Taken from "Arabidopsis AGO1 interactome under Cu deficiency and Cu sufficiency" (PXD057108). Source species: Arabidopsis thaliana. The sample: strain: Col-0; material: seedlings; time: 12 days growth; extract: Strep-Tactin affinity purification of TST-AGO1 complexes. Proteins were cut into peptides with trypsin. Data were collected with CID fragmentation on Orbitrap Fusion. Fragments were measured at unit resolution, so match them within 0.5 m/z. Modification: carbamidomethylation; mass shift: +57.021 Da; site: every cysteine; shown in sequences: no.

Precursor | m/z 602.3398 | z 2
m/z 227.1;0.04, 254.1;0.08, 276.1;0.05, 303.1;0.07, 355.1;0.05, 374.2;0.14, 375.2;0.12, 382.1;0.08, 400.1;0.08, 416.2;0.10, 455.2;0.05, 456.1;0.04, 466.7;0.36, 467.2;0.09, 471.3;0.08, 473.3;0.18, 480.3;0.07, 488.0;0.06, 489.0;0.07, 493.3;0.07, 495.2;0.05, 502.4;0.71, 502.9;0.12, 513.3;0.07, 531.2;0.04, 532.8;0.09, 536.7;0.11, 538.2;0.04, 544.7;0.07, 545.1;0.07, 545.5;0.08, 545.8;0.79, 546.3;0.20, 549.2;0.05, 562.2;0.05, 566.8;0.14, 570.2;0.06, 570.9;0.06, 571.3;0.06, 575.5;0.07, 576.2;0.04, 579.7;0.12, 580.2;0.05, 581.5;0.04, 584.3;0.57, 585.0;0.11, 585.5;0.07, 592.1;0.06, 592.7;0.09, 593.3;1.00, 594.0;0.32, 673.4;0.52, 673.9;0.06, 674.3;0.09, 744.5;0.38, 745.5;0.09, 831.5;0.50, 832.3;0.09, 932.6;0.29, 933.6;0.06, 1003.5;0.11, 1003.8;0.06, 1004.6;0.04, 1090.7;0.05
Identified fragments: 254.1 b3-H2O, 303.1 y2, 355.1 b4-H2O, 374.2 y3, 416.2 y8^2+, 455.2 y4-H2O, 466.7 y9^2+, 473.3 y4, 502.4 y10^2+, 513.3 b6-H2O, 531.2 b6, 536.7 y11-H2O^2+, 545.8 y11^2+, 584.3 b7-H2O or y5-H2O, 593.3 precursor-H2O^2+, 673.4 y6, 744.5 y7, 745.5 y7 13C, 831.5 y8, 832.3 y8 13C, 932.6 y9, 933.6 y9 13C, 1003.5 y10, 1090.7 y11
Top candidate: ISATSAAEVAKR
Reliability: 99%
Modifications: none
Molecular formula: C50H90N16O18
Calculated mass: 1202.6619 Da
Precursor mass error: +2.6 ppm
Matched intensity: 67%
Cleavages seen: 9 of 11